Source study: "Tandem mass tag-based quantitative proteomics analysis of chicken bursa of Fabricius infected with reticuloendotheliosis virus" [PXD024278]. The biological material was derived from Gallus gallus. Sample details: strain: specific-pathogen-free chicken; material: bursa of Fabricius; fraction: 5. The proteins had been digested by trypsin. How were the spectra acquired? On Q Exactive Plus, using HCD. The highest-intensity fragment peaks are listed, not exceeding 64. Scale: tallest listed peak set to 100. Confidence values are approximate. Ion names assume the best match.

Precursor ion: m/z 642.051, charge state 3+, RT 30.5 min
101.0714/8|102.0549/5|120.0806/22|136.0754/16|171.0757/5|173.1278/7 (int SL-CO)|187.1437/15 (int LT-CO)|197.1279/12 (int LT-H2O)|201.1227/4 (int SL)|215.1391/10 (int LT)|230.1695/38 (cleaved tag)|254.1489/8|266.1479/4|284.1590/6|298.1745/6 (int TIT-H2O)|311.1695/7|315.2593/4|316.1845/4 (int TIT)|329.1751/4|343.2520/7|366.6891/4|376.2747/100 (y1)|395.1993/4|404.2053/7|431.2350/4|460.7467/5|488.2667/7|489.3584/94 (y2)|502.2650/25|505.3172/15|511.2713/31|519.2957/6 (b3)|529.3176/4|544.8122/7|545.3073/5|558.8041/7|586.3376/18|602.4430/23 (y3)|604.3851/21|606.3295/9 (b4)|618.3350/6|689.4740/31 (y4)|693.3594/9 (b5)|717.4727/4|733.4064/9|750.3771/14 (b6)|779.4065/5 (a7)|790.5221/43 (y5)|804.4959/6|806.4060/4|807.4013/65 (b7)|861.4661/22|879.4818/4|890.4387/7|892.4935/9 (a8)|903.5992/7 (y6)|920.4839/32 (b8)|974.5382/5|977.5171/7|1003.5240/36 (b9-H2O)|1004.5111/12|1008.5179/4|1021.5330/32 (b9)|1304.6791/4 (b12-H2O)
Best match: (tmt)-TTSSSGGLTITSLLK(tmt)
Conf.: very strong, 99%
Modified residues: a TMT 6/10/11-plex tag on the N-terminus and a TMT 6/10/11-plex tag on K15
Cleavages seen: 12 of 14
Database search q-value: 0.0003
Protein match: Vacuolar protein sorting-associated protein 53 homolog (VPS53, Q5ZLD7)
Protein's organism: Gallus gallus
Order not fixed by the main ion series: T1-S3